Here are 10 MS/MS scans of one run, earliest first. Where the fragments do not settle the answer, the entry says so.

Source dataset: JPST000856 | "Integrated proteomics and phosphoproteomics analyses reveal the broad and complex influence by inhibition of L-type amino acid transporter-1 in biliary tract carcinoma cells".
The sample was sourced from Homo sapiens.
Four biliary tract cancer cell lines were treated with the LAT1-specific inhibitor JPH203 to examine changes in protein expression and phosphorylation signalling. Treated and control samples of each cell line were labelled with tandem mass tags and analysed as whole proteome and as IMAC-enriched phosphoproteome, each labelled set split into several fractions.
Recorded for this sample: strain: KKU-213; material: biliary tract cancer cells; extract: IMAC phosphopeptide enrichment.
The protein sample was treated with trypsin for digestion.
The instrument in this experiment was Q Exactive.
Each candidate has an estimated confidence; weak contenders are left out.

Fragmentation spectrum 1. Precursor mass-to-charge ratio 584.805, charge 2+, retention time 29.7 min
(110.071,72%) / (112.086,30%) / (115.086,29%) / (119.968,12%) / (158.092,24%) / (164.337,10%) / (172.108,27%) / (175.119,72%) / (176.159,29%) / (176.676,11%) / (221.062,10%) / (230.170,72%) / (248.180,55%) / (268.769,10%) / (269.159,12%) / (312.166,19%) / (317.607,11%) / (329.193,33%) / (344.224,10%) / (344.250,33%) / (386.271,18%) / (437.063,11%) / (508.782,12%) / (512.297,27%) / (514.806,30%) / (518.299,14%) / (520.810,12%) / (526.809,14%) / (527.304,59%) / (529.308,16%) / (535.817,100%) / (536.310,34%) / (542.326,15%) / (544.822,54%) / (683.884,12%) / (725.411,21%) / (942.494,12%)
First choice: (tmt)-RSS(ph)LSPGR
Match probability: 80%
Other candidates: (tmt)-RS(ph)SLSPGR 10%; (tmt)-RSSLS(ph)PGR 5%
Localization is not certain.
Fragment annotation (best match): y1 at 175.12, y3 at 329.19, y5 at 529.31, b1 at 386.27, y1-17 at 158.09, y3-17 at 312.17, b3-98 at 542.33, precursor-98^2 at 535.82, immonium R-17 at 112.09, intact tag at 230.17

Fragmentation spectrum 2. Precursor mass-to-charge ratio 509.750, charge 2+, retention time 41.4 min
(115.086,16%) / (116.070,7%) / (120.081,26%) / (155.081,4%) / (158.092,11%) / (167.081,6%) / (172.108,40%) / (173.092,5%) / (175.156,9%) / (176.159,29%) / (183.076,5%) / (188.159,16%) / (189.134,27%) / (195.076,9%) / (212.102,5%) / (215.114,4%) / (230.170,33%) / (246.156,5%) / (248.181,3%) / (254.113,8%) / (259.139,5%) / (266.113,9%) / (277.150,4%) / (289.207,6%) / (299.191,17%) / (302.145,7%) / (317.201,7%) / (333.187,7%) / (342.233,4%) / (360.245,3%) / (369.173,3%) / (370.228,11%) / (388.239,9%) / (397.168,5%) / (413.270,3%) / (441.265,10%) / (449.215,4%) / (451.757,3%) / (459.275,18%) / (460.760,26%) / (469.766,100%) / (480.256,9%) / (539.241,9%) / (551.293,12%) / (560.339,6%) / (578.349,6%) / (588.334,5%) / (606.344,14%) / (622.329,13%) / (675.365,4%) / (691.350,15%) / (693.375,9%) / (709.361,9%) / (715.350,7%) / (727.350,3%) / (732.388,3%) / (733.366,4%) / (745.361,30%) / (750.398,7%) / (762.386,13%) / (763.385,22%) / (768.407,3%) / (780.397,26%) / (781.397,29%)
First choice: (tmt)-S(ph)AAYAAR
Match probability: 90%
Fragment annotation: y2 at 246.16, y4 at 480.26, y5 at 551.29, y6 at 622.33, b1 at 397.17, b3 at 539.24, y1-17 at 158.09, b2-98 at 370.23, b3-98 at 441.27, b5-98 at 675.37, a1 at 369.17, precursor-98^2 at 460.76, intact tag at 230.17

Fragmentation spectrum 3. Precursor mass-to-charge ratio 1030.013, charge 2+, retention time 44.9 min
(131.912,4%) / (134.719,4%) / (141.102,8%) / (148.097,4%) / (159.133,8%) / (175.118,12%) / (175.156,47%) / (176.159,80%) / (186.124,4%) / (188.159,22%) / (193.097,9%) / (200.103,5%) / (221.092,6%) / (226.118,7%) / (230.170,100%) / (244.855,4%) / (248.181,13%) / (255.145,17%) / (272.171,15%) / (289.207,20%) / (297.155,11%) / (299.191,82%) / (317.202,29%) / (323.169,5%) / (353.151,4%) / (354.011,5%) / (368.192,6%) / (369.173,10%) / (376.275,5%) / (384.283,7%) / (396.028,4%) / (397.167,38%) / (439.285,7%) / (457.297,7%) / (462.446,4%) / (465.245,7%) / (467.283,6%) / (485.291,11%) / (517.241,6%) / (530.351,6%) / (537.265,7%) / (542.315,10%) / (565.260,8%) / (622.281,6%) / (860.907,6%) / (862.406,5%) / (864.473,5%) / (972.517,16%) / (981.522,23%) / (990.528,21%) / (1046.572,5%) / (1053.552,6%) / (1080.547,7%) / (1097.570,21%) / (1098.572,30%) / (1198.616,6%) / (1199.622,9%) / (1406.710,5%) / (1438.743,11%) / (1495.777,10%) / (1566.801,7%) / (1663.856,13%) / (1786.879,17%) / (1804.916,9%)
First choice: (tmt)-S(ph)PAGPAATPAQAQAASTPR
Match probability: 90%
Fragment annotation: y1 at 175.12, y2 at 272.17, y9^2 at 465.25, y11 at 1097.57, y12 at 1198.62, b1 at 397.17, b3 at 565.26, b4 at 622.28, y2-17 at 255.15, y11-17 at 1080.55, b3-98 at 467.28, b8-98 at 864.47, a1 at 369.17, a3 at 537.27, intact tag at 230.17

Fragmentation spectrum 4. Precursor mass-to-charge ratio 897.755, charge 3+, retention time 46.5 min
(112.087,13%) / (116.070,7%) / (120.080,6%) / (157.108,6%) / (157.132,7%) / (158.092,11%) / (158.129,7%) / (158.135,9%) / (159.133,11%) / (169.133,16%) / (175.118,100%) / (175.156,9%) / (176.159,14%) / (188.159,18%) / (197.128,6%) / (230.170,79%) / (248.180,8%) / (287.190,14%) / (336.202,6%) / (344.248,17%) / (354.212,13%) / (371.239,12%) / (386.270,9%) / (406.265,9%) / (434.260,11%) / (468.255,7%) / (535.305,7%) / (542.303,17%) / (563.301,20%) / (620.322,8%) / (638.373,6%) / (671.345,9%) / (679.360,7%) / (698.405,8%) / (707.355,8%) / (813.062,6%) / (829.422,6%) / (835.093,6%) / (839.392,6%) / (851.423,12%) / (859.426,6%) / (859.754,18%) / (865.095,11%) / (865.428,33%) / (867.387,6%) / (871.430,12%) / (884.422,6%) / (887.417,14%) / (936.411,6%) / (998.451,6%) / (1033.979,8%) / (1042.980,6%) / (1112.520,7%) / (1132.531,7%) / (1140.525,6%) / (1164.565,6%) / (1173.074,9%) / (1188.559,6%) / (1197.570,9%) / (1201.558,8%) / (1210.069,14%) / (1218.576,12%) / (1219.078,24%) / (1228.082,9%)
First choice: (tmt)-RGFEGS(ph)C(cam)SQK(tmt)ESEEGNPVR
Match probability: 50%
Other candidates: (tmt)-RGFEGSC(cam)S(ph)QK(tmt)ESEEGNPVR 35%
Localization is not certain.
Fragment annotation (best match): y1 at 175.12, y3 at 371.24, y5 at 542.30, y6 at 671.35, y8 at 887.42, b1 at 386.27, y1-18 at 157.11, y1-17 at 158.09, y3-17 at 354.21, y4-17 at 468.26, y9-18 at 998.45, precursor-98^3 at 865.10, immonium R-17 at 112.09, immonium F at 120.08, intact tag at 230.17

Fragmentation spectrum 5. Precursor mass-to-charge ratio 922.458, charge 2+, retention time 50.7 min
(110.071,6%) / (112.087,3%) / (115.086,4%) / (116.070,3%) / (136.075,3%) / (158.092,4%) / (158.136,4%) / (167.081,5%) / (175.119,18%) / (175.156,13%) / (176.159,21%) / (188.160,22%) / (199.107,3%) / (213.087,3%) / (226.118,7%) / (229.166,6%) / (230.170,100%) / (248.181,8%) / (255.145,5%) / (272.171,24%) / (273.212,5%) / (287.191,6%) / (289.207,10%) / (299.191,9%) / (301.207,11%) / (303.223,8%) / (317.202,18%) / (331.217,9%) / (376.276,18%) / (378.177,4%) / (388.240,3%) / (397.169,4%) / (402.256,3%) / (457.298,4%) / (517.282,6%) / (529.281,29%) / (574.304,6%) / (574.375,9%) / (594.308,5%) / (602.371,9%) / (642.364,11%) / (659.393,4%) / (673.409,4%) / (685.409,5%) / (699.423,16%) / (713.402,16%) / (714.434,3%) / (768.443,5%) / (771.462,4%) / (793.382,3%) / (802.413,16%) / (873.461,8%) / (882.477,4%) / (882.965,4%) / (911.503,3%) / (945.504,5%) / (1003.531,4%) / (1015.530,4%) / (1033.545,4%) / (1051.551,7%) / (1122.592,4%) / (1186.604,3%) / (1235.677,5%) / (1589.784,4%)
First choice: (tmt)-SPDLAPTPAPQST(ph)PR
Match probability: 80%
Other candidates: (tmt)-SPDLAPTPAPQS(ph)TPR 15%
Localization is not certain.
Fragment annotation (best match): y1 at 175.12, y2 at 272.17, b1 at 317.20, b3 at 529.28, b4 at 642.36, b5 at 713.40, b7 at 911.50, y1-17 at 158.09, y2-17 at 255.15, y10-98 at 1033.55, a1 at 289.21, a5 at 685.41, immonium R-17 at 112.09, intact tag at 230.17

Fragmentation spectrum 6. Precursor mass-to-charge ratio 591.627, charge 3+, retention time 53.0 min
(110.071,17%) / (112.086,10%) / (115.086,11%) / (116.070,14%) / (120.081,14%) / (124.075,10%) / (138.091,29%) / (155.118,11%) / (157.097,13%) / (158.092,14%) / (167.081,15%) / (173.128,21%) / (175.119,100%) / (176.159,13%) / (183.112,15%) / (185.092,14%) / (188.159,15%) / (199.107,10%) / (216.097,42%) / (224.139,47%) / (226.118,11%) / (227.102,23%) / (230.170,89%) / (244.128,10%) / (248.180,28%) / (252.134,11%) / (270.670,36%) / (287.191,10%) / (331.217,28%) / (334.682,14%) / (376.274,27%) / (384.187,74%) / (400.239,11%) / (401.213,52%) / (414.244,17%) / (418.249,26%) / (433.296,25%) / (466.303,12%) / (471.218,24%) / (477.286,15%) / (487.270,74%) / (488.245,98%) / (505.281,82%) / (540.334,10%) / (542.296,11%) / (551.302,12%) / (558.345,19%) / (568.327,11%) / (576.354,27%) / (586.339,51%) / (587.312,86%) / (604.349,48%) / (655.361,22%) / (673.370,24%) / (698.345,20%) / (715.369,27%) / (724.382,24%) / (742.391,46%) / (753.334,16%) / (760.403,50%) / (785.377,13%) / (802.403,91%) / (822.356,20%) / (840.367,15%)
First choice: (tmt)-TSSVS(ph)SISQVSPER
Match probability: 75%
Other candidates: (tmt)-TSSVSS(ph)ISQVSPER 20%
Localization is not certain.
Fragment annotation (best match): y1 at 175.12, y3 at 401.21, y4 at 488.25, y5 at 587.31, y6 at 715.37, y7 at 802.40, b1 at 331.22, b2 at 418.25, b3 at 505.28, b4 at 604.35, y1-17 at 158.09, y3-17 at 384.19, y4-17 at 471.22, y6-17 at 698.35, y7-17 at 785.38, b2-18 at 400.24, b3-18 at 487.27, b4-18 at 586.34, b5-98 at 673.37, b5-18 at 753.33, b6-98 at 760.40, b6-18 at 840.37, a3 at 477.29, a4 at 576.35, SP-28 internal at 157.10, SP-18 internal at 167.08, SP internal at 185.09, PE-28 internal at 199.11, SQ internal at 216.10, PE internal at 227.10, immonium R-17 at 112.09, intact tag at 230.17

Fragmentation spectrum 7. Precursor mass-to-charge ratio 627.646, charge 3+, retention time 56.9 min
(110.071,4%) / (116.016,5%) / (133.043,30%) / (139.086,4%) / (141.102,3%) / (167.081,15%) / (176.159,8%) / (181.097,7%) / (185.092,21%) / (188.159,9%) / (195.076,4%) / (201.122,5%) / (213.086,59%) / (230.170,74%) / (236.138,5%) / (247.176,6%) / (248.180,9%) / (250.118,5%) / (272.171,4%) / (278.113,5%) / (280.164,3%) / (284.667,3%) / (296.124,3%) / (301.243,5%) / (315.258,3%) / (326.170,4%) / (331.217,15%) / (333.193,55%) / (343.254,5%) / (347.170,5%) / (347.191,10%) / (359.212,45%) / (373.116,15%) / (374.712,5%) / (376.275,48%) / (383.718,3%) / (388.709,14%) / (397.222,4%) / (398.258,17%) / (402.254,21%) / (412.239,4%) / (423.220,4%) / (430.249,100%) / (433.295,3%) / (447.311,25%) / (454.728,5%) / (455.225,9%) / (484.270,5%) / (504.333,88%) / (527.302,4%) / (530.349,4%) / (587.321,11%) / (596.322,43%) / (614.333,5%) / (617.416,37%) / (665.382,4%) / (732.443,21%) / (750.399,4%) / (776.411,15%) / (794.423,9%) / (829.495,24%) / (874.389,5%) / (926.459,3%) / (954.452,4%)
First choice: (tmt)-EAPS(ph)PTC(cam)PDLGAK(tmt)
Match probability: 90%
Other candidates: (tmt)-EAPSPT(ph)C(cam)PDLGAK(tmt) 5%
Localization is not certain.
Fragment annotation (best match): y1 at 376.28, y2 at 447.31, y3 at 504.33, y4 at 617.42, y5 at 732.44, y6 at 829.50, b1 at 359.21, b2 at 430.25, b3 at 527.30, b2-18 at 412.24, b4-98 at 596.32, b6-98 at 794.42, b6-18 at 874.39, b7-98 at 954.45, a1 at 331.22, a2 at 402.25, PD-28 internal at 185.09, PD internal at 213.09, PDL internal at 326.17, C(cam)PD internal at 373.12, immonium C(cam) at 133.04, intact tag at 230.17

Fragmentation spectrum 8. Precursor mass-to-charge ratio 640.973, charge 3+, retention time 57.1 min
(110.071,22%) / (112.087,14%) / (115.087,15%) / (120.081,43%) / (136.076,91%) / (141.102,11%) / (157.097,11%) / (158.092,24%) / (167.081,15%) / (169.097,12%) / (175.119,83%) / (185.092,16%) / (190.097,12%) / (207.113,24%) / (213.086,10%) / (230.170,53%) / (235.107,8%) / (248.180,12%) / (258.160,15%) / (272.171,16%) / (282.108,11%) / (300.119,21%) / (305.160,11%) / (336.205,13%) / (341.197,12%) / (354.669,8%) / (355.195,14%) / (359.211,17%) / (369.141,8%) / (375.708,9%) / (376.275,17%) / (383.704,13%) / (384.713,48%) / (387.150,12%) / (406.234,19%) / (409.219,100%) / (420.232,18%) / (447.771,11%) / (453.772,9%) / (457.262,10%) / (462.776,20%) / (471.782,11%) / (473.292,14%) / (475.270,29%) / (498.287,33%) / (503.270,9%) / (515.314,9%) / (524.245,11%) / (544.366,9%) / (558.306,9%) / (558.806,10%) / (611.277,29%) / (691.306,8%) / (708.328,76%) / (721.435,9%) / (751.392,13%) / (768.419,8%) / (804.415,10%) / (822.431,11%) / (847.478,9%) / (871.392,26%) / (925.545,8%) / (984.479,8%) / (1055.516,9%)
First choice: (tmt)-ERPS(ph)SAIYPSDSFR
Match probability: 80%
Other candidates: (tmt)-ERPSS(ph)AIYPSDSFR 20%
Localization is not certain.
Fragment annotation (best match): y1 at 175.12, y3 at 409.22, y4 at 524.25, y5 at 611.28, y6 at 708.33, y6^2 at 354.67, y7 at 871.39, y8 at 984.48, y9 at 1055.52, b1 at 359.21, b2 at 515.31, b2^2 at 258.16, y1-17 at 158.09, y2-17 at 305.16, y6-17 at 691.31, b2-17 at 498.29, b4-98^2 at 341.20, b5-98 at 768.42, b5-98^2 at 384.71, b6-98^2 at 420.23, b8-98^2 at 558.31, PS-28 internal at 157.10, PS-18 internal at 167.08, PS internal at 185.09, SF-28 internal at 207.11, SF internal at 235.11, PSD-18 internal at 282.11, PSD internal at 300.12, PSDS internal at 387.15, immonium R-17 at 112.09, immonium F at 120.08, immonium Y at 136.08, intact tag at 230.17, b8-98^2 isotope at 558.81

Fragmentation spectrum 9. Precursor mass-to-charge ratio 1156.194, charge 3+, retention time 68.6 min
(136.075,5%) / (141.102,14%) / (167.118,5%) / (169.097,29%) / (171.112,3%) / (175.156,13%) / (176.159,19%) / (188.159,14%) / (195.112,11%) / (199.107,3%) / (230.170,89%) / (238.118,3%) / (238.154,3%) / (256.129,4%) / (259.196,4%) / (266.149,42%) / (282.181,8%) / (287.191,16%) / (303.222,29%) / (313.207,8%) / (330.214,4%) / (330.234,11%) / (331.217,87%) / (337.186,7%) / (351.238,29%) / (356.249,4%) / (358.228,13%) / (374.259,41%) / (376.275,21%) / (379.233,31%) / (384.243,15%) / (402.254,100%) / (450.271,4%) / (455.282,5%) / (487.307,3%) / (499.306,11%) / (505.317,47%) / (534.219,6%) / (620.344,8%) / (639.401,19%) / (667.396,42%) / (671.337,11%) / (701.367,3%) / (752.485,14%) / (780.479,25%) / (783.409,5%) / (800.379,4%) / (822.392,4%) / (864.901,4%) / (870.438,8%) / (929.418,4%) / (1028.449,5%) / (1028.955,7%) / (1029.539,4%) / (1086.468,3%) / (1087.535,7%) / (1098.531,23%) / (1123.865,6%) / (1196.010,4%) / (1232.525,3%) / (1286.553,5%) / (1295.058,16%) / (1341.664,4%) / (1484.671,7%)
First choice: (tmt)-TAPPALPTGYDS(ph)EEEEESRPMSYDEK(tmt)
Match probability: 90%
Other candidates: (tmt)-TAPPALPT(ph)GYDSEEEEESRPMSYDEK(tmt) 10%
Localization is not certain.
Fragment annotation (best match): y1 at 376.28, y2 at 505.32, y3 at 620.34, y4 at 783.41, y5 at 870.44, y7 at 1098.53, y9 at 1341.66, y9^2 at 671.34, y11^2 at 800.38, y12^2 at 864.90, y13^2 at 929.42, b1 at 331.22, b2 at 402.25, b3 at 499.31, b5 at 667.40, b6 at 780.48, y2-18 at 487.31, y15-98^2 at 1028.45, y18-98^2 at 1196.01, y20-98^2 at 1295.06, b2-18 at 384.24, a1 at 303.22, a2 at 374.26, a5 at 639.40, a6 at 752.49, AP-28 internal at 141.10, PP-28 internal at 167.12, AP internal at 169.10, PT-28 internal at 171.11, PP internal at 195.11, PT internal at 199.11, PTG-18 internal at 238.12, PTG internal at 256.13, APP internal at 266.15, PAL internal at 282.18, APPA internal at 337.19, PPAL internal at 379.23, PTGYD internal at 534.22, immonium Y at 136.08, intact tag at 230.17, y15-98^2 isotope at 1028.96

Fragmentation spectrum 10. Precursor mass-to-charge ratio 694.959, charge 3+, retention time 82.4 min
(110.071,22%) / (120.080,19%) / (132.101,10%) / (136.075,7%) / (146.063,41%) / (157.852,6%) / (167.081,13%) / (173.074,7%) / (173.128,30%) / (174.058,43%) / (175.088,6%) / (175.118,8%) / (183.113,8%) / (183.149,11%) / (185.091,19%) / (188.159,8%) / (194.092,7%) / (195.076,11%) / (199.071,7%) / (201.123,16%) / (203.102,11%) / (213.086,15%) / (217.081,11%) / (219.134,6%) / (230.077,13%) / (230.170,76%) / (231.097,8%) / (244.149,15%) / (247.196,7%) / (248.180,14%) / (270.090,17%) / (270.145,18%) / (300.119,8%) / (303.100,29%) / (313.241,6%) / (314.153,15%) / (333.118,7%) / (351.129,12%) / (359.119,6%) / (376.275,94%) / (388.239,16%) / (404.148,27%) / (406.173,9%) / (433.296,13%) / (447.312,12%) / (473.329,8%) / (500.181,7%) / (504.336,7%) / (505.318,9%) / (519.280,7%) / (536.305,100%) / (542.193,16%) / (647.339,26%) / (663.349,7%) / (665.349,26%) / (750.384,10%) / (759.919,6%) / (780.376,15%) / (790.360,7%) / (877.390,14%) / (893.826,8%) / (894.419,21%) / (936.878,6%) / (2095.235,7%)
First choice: (ac)-METSSMLS(ph)SLNDEC(cam)K(tmt)
Match probability: 35%
Other candidates: (ac)-METSS(ph)MLSSLNDEC(cam)K(tmt) 25%; (ac)-METSSMLSS(ph)LNDEC(cam)K(tmt) 20%; (ac)-METS(ph)SMLSSLNDEC(cam)K(tmt) 15%
Localization is not certain.
Fragment annotation (best match): y1 at 376.28, y2 at 536.31, y3 at 665.35, y4 at 780.38, y5 at 894.42, b1 at 174.06, b2 at 303.10, b3 at 404.15, y2-17 at 519.28, y3-18 at 647.34, y5-17 at 877.39, a1 at 146.06, SL-28 internal at 173.13, SL-18 internal at 183.11, SL internal at 201.12, ET-28 internal at 203.10, ET-18 internal at 213.09, ND internal at 230.08, ET internal at 231.10, NDE internal at 359.12, intact tag at 230.17